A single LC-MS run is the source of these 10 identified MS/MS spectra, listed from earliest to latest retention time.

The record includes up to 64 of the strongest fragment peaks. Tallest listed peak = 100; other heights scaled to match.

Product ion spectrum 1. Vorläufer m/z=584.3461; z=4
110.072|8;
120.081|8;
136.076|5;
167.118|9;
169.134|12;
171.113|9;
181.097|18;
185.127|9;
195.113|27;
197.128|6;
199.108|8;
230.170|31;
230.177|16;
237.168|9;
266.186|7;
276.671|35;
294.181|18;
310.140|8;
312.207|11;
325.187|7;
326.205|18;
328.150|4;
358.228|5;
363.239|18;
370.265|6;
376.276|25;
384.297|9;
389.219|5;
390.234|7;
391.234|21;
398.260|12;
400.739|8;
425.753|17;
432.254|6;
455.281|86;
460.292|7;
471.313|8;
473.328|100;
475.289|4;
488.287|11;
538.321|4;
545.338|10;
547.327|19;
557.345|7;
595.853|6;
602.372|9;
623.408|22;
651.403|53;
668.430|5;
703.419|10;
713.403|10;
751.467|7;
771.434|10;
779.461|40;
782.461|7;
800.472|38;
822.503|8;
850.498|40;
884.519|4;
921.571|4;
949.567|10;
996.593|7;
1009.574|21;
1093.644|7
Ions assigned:
  473.328 y(2)
  455.281 b(3)
  651.403 b(5)
  850.498 b(7)
  779.461 b(6)
  800.472 y(5)
  230.170 tag ion
  195.113 PP internal
  376.276 y(1)
  623.408 a(5)
  391.234 VPPP internal
  547.327 y(8)++
  181.097 PT-H2O internal
  294.181 VPP internal
  169.134 PV-CO internal
  398.260 b(2)
  488.287 PPPPV internal
  949.567 b(8)
  703.419 y(4)
  167.118 PP-CO internal
  171.113 AV internal
  602.372 y(3)
  237.168 y(2)++
  400.739 y(5)++
  310.140 PTE-H2O internal
  822.503 a(7)
  199.108 PT internal
  1093.644 y(8)
  782.461 y(5)-H2O
  751.467 a(6)
  325.187 PVQ internal
  996.593 y(7)
  595.853 y(9)++
  197.128 PV internal
  370.265 a(2)
  389.219 PPPP internal
  538.321 y(8)-H2O++
  328.150 PTE internal
  921.571 a(8)
Leading candidate: [TMT6plex]-PAGPVQAVPPPPPVPTEPK[TMT6plex] picked at isotope +1 (prob. 99%)
Taxon: Homo sapiens | Order not fixed by the main ion series: P1-A2, P4-V5, P13-V14

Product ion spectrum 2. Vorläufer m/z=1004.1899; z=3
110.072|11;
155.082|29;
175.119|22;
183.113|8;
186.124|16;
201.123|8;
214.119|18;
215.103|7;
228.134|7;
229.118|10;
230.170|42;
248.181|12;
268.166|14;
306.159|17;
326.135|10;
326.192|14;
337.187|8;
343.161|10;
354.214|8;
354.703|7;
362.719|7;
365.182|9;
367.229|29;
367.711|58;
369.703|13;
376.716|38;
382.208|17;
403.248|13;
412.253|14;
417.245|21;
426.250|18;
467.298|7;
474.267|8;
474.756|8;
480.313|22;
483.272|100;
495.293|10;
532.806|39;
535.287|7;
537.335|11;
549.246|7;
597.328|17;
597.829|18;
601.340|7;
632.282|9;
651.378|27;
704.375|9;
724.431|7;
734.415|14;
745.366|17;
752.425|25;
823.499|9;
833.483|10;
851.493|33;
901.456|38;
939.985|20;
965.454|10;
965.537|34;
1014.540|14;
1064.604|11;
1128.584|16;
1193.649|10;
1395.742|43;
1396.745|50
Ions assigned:
  483.272 b(7)++
  367.711 b(5)-H2O++
  1396.745 y(13)-CH4SO isotope
  1395.742 y(13)-CH4SO
  230.170 tag ion
  532.806 b(8)++
  376.716 b(5)++
  901.456 y(8)-CH4SO
  965.537 b(7)
  851.493 b(6)
  155.082 PG internal
  367.229 b(1)
  651.378 b(4)
  752.425 b(5)
  175.119 y(1)
  480.313 b(2)
  417.245 b(6)-H2O++
  214.119 VN internal
  426.250 b(6)++
  597.829 b(9)++ isotope
  382.208 PGLN internal
  306.159 y(2)
  597.328 b(9)++
  745.366 y(6)-CH4SO
  186.124 VN-CO internal
  1128.584 y(10)-CH4SO
  734.415 b(5)-H2O
  268.166 PGL internal
  326.192 b(4)++
  1014.540 y(9)-CH4SO
  1064.604 b(8)
  110.072 imm(H)
  537.335 b(3)
  965.454 y(8)
  495.293 PGLNL internal
  343.161 NVE internal
  229.118 VE internal
  1193.649 b(9)
  833.483 b(6)-H2O
  704.375 b(11)++
  632.282 y(5)-CH4SO
  823.499 a(6)
  201.123 TV internal
  474.267 b(7)-H2O++
  183.113 TV-H2O internal
  474.756 b(7)-NH3++
  228.134 LN internal
  549.246 y(4)
  724.431 a(5)
  215.103 VD internal
Leading candidate: [TMT6plex]-HLGNTVNVEVDAAPGLNLGVIM[Oxidation]NEMR picked at isotope +2 (prob. 95%)
Taxon: Homo sapiens | Order not fixed by the main ion series: V10-D11, A12-L18, G19-M22, N23-E24

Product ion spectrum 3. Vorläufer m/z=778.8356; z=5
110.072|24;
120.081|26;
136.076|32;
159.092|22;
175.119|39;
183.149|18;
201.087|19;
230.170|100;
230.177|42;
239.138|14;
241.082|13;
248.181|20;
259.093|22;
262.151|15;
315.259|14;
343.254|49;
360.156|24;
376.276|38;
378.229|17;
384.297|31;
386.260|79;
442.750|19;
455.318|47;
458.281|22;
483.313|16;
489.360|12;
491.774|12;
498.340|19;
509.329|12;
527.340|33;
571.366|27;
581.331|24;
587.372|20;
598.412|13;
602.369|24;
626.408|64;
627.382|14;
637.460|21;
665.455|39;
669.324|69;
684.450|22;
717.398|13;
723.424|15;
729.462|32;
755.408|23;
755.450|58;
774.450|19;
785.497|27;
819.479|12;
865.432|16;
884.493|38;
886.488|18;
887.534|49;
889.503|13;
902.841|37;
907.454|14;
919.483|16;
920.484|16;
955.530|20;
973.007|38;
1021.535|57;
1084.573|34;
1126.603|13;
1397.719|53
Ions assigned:
  230.170 tag ion
  626.408 b(4)
  755.450 b(5)
  1021.535 y(16)++
  343.254 b(1)
  665.455 PK[TMT6plex]PL internal
  175.119 y(1)
  973.007 y(15)++
  884.493 b(6)
  902.841 y(20)+++
  1084.573 b(8)
  527.340 b(3)
  729.462 y(6)
  955.530 b(7)
  315.259 a(1)
  1126.603 y(18)++
  598.412 a(4)
  509.329 b(3)-H2O
  819.479 b(11)++
Leading candidate: [TMT6plex]-LPSVEEAEVPK[TMT6plex]PLPPASK[TMT6plex]DEDEDIQSILR picked at isotope +1 (prob. 90%)
Taxon: Homo sapiens | Order not fixed by the main ion series: P2-S3, P10-K11, P12-L13, P15-D23, I24-L28

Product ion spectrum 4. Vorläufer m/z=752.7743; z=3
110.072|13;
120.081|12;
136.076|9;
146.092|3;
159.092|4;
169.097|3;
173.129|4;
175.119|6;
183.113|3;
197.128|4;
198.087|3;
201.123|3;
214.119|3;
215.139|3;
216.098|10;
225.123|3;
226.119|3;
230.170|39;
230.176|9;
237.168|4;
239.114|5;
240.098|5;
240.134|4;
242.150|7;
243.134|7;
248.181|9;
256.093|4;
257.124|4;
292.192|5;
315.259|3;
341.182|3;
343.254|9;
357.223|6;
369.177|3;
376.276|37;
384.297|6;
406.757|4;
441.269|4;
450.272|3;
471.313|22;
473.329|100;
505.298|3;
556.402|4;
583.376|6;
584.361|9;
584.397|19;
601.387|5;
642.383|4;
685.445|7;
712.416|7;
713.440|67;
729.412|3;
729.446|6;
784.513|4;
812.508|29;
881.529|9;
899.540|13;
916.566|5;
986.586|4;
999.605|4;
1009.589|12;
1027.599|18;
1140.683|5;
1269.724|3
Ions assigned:
  473.329 y(2)
  713.440 b(4)
  230.170 tag ion
  376.276 y(1)
  812.508 b(5)
  471.313 b(2)
  584.397 b(3)
  1027.599 b(7)
  899.540 b(6)
  1009.589 b(7)-H2O
  216.098 SQ internal
  881.529 b(6)-H2O
  584.361 y(3)-NH3
  343.254 b(1)
  243.134 LE internal
  712.416 y(4)-NH3
  242.150 QL internal
  685.445 a(4)
  583.376 y(3)-H2O
  729.446 y(4)
  601.387 y(3)
  1140.683 b(8)
  173.129 SL-CO internal
  237.168 y(2)++
  257.124 QQ internal
  784.513 a(5)
  999.605 a(7)
  556.402 a(3)
  986.586 y(7)
  215.139 LE-CO internal
  225.123 LE-H2O internal
  183.113 SL-H2O internal
  198.087 SQ-H2O internal
  201.123 SL internal
  315.259 a(1)
  226.119 QP internal
  1269.724 b(9)
Leading candidate: [TMT6plex]-LQLEVSQLEGSLQQPK[TMT6plex] picked at isotope +1 (prob. 99%)
Taxon: Homo sapiens | Order not fixed by the main ion series: G10-L12

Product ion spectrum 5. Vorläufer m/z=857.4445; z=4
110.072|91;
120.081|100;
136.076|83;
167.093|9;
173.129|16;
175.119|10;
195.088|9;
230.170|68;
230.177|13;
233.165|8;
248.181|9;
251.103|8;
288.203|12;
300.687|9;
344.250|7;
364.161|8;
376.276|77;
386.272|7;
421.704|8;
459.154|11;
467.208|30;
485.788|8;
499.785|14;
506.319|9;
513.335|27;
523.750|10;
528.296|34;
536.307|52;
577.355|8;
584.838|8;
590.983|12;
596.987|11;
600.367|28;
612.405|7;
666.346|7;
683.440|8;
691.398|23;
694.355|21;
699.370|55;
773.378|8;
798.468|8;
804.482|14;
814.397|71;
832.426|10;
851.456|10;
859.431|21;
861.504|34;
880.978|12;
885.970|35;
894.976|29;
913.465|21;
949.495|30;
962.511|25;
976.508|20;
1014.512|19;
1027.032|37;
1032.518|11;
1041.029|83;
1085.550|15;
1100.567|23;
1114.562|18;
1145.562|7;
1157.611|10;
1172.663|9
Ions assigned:
  120.081 imm(F)
  136.076 imm(Y)
  1041.029 b(16)++
  376.276 y(1)
  814.397 y(4)
  230.170 tag ion
  699.370 y(3)
  536.307 y(2)
  885.970 b(14)-H2O++
  949.495 b(6)
  894.976 b(14)++
  600.367 b(3)
  913.465 y(5)
  694.355 b(16)+++
  976.508 b(15)++
  1014.512 y(6)
  1114.562 b(17)++
  1085.550 y(7)
  596.987 b(14)+++
  1032.518 b(16)-NH3++
  851.456 b(13)++
  300.687 b(3)++
  251.103 SY internal
  666.346 b(9)++
  386.272 b(1)
Leading candidate: [TMT6plex]-RVDAYDRPELSLGSYEFLATVDYC[Carbamidomethyl]K[TMT6plex] picked at isotope +1 (prob. 99%)
Taxon: Homo sapiens | Order not fixed by the main ion series: V2-D3, A4-D6, R7-E9, L10-G13

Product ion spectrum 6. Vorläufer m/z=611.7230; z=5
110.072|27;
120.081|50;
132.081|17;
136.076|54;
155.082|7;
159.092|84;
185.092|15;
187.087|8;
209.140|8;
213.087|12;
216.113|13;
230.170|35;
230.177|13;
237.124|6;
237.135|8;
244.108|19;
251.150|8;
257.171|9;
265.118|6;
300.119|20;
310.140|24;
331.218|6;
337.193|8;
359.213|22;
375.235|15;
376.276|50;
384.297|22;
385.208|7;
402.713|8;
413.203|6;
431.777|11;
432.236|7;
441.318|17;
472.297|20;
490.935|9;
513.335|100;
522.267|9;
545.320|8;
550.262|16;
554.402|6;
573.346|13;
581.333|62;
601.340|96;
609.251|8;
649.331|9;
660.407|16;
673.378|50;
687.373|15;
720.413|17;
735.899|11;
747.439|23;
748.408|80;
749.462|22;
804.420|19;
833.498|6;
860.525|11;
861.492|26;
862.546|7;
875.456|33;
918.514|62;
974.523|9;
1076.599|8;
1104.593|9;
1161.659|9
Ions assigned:
  513.335 y(2)
  601.340 b(3)
  159.092 imm(W)
  748.408 b(4)
  918.514 b(6)
  581.333 y(8)++
  136.076 imm(Y)
  120.081 imm(F)
  376.276 y(1)
  230.170 tag ion
  110.072 imm(H)
  861.492 b(5)
  310.140 PPD internal
  359.213 b(1)
  749.462 y(4)
  472.297 b(2)
  300.119 DPS internal
  244.108 GW internal
  720.413 a(4)
  550.262 PSDIH internal
  185.092 PS internal
  375.235 y(4)++
  687.373 y(10)++
  216.113 GW-CO internal
  573.346 a(3)
  213.087 PD internal
  735.899 y(11)++
  431.777 y(5)++
  1161.659 y(8)
  490.935 y(11)+++
  649.331 PSDIHV internal
  1104.593 b(7)
  257.171 y(2)++
  609.251 PPDPSD internal
  237.135 HV internal
  251.150 IH internal
  209.140 HV-CO internal
  1076.599 a(7)
  862.546 y(5)
  155.082 GP internal
  331.218 a(1)
  413.203 PSDI internal
  237.124 YT-CO internal
  833.498 a(5)
  265.118 YT internal
Leading candidate: [TMT6plex]-ELEFLGWYTTGGPPDPSDIHVHK[TMT6plex] picked at isotope +1 (prob. 99%)
Taxon: Homo sapiens | Order not fixed by the main ion series: Y8-G12, P14-D15, P16-D18, H20-V21

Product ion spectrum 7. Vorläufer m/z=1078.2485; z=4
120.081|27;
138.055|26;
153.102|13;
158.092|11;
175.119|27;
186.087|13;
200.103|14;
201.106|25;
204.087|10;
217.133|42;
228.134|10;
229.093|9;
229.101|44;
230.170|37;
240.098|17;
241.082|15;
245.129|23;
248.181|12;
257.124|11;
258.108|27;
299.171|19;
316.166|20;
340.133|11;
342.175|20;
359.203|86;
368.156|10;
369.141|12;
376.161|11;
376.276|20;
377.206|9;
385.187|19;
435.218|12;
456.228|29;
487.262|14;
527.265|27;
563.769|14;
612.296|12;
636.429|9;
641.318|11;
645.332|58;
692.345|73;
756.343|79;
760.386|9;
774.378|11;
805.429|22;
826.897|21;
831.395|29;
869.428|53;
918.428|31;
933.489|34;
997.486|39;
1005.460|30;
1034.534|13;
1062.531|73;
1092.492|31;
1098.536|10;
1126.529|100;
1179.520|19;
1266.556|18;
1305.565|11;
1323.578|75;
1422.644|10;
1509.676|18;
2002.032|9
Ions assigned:
  1126.529 b(7)
  359.203 y(3)
  756.343 b(4)
  1323.578 y(14)
  692.345 b(4)-CH4SO
  1062.531 b(7)-CH4SO
  645.332 y(6)
  869.428 b(5)
  229.101 PM internal
  217.133 PF-CO internal
  997.486 b(6)
  230.170 tag ion
  933.489 b(6)-CH4SO
  1092.492 y(11)
  918.428 y(9)
  1005.460 y(10)
  456.228 PMLN internal
  831.395 y(8)
  527.265 PMLNA internal
  175.119 y(1)
  258.108 QE internal
  120.081 imm(F)
  201.106 PM-CO internal
  245.129 PF internal
  805.429 b(5)-CH4SO
  316.166 PFA internal
  342.175 y(3)-NH3
  1179.520 y(12)
  299.171 LNA internal
  1266.556 y(13)
  1509.676 y(16)
  240.098 QE-H2O internal
  200.103 AQ internal
  487.262 y(4)
  186.087 NA internal
  257.124 NAA internal
  158.092 y(1)-NH3
  1305.565 y(14)-H2O
  641.318 b(3)
  774.378 y(7)
  376.161 FGGN internal
  1422.644 y(15)
  1098.536 a(7)
  228.134 LN internal
  377.206 b(1)
  229.093 GGN internal
Leading candidate: [TMT6plex]-M[Oxidation]YTDIQEPMLNAAQEQFGGNPFASVGSSSSSGEGTQPSR picked at isotope +2 (prob. 85%); or [TMT6plex]-M[Oxidation]YTDIQEPMLNAAQEQFGGN[Deamidated]PFASVGSSSSSGEGTQPSR picked at isotope +1 (prob. 5%)
Taxon: Homo sapiens | Order not fixed by the main ion series: Y2-T3, P8-A23, G34-T35, P37-S38

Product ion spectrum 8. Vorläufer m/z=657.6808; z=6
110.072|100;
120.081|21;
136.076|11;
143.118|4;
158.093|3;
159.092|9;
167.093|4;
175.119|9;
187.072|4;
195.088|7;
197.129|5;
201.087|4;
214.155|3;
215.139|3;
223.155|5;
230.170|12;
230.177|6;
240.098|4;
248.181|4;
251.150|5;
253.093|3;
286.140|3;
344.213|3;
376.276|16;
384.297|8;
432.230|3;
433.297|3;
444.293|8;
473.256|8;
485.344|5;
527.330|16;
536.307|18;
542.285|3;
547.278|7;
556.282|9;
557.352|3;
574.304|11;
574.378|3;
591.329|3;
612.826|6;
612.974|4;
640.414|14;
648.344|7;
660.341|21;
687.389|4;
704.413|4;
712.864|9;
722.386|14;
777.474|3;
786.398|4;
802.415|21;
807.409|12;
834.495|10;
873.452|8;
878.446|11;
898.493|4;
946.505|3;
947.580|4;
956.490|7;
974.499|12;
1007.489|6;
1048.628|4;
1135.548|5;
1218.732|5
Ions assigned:
  110.072 imm(H)
  120.081 imm(F)
  802.415 b(5)
  527.330 y(5)-CH4SO
  640.414 y(6)-CH4SO
  230.170 tag ion
  974.499 b(7)
  574.304 b(3)
  834.495 y(8)-CH4SO
  175.119 y(1)
  556.282 b(8)++
  712.864 b(11)++
  473.256 b(2)
  444.293 y(4)
  873.452 b(6)
  648.344 b(10)++
  195.088 HG internal
  956.490 b(7)-H2O
  547.278 b(8)-H2O++
  612.826 b(9)++
  251.150 HL internal
  197.129 TL-H2O internal
  1218.732 y(12)-CH4SO
  223.155 HL-CO internal
  612.974 b(14)+++
  704.413 y(6)
  187.072 DA internal
  167.093 HG-CO internal
  1048.628 y(10)-CH4SO
  947.580 y(9)-CH4SO
  786.398 b(12)++
  687.389 b(4)
  898.493 y(8)
  201.087 AE internal
  591.329 y(5)
  344.213 b(1)
  215.139 TL internal
  253.093 DH internal
  286.140 EGV internal
  777.474 y(7)-CH4SO
  158.093 y(1)-NH3
  946.505 a(7)
Leading candidate: [TMT6plex]-NETLDATHLAEFHQIEGVVADHGLTLGHLM[Oxidation]GVLR picked at isotope +2 (prob. 98%)
Taxon: Homo sapiens | Order not fixed by the main ion series: H13-Q14, I15-L26, G27-H28, G31-L33

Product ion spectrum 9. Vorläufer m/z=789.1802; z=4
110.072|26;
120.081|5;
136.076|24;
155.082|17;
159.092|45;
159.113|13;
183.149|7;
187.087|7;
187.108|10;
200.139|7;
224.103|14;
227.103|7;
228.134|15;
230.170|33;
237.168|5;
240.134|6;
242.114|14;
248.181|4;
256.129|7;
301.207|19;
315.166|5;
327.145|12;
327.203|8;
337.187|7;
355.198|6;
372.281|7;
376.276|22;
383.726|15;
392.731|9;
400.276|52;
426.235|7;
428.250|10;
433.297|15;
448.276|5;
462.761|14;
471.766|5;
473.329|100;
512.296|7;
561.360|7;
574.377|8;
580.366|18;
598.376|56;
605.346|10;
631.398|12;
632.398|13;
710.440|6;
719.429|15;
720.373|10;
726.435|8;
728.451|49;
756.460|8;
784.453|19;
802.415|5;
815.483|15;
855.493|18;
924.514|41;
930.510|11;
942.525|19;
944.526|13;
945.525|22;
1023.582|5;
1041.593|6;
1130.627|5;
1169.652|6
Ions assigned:
  473.329 y(2)
  598.376 b(4)
  400.276 b(2)
  728.451 y(5)
  159.092 imm(W)
  924.514 b(7)-H2O
  230.170 tag ion
  376.276 y(1)
  945.525 y(7) isotope
  301.207 b(1)
  784.453 b(5)
  942.525 b(7)
  580.366 b(4)-H2O
  855.493 b(6)
  155.082 PG internal
  815.483 y(6)
  228.134 VQ internal
  224.103 PGS-H2O internal
  242.114 PGS internal
  159.113 SV-CO internal
  632.398 y(4) isotope
  944.526 y(7)
  631.398 y(4)
  187.108 SV internal
  327.203 VQV internal
  756.460 a(5)
  574.377 y(3)
  426.235 PGSLA internal
  200.139 VQ-CO internal
  372.281 a(2)
  256.129 PGT internal
  710.440 y(5)-H2O
  355.198 PGSL internal
  1041.593 b(8)
  1169.652 b(9)
  1023.582 b(8)-H2O
  237.168 y(2)++
  1130.627 y(9)
  315.166 SVQ internal
Leading candidate: [TMT6plex]-AVPTWASVQVVDDPGSLASVESPGTPK[TMT6plex] picked at isotope +1 (prob. 99%)
Taxon: Homo sapiens | Order not fixed by the main ion series: P3-T4, V10-A18, S19-V20

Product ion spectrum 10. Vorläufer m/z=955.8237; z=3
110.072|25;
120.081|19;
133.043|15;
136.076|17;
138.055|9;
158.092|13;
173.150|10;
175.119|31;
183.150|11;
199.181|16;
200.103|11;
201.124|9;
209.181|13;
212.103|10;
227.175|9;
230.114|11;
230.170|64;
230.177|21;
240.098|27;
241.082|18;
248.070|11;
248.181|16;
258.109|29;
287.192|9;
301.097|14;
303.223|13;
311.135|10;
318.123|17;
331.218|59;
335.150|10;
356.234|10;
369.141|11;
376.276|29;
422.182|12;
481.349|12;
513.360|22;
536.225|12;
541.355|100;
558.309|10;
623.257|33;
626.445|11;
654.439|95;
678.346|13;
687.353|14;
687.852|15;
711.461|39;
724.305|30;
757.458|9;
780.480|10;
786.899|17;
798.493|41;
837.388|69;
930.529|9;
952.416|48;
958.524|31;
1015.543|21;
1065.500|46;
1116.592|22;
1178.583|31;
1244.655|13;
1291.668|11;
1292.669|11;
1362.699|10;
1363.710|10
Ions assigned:
  541.355 b(3)
  654.439 b(4)
  837.388 y(7)
  230.170 tag ion
  331.218 b(1)
  952.416 y(8)
  1065.500 y(9)
  798.493 b(6)
  711.461 b(5)
  623.257 y(5)
  1178.583 y(10)
  958.524 b(7)
  175.119 y(1)
  724.305 y(6)
  258.109 QE internal
  240.098 QE-H2O internal
  1116.592 b(9)
  513.360 a(3)
  1015.543 b(8)
  318.123 y(2)-NH3
  199.181 II-CO internal
  133.043 imm(C(cam))
  158.092 y(1)-NH3
  303.223 a(1)
  1244.655 b(10)
  422.182 y(3)
  536.225 y(4)
  230.114 TQ internal
  248.070 SC[Carbamidomethyl] internal
  1292.669 y(11) isotope
  200.103 QA internal
  626.445 a(4)
  1291.668 y(11)
  1363.710 y(12) isotope
  212.103 TQ-H2O internal
  780.480 b(6)-H2O
  1362.699 y(12)
  335.150 y(2)
  930.529 a(7)
  227.175 II internal
Leading candidate: [TMT6plex]-TPIIGSC[Carbamidomethyl]GTQEQALLIDLTSNSC[Carbamidomethyl]R picked at isotope +2 (prob. 99%)
Taxon: Homo sapiens | Order not fixed by the main ion series: P2-I3, E11-Q12

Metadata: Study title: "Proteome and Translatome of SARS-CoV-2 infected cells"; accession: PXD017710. The sample analysed here came from Homo sapiens. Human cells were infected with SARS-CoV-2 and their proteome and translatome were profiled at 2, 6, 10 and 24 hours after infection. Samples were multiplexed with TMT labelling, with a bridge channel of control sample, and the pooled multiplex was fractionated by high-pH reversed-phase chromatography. The sample: run type: fraction series; material: cells; fraction: 5. Proteins were proteolysed with trypsin. Instrument and fragmentation method: Q Exactive HF, HCD.